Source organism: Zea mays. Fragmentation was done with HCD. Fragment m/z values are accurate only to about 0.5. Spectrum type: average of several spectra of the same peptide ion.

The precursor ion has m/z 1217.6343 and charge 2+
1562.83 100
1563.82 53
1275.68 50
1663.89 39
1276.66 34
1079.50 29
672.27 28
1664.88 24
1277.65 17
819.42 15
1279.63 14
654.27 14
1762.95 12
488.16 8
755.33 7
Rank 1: ATEEQLVTPWTVSVASGYNLLR
Certainty: uncertain, 60%
Peak identities: 1079.50 y10, 1279.63 y12, 1562.83 y14, 1663.89 y15, 1762.95 y16, 672.27 b6, 654.27 b6-H2O, 1563.82 y14 isotope, 1664.88 y15 isotope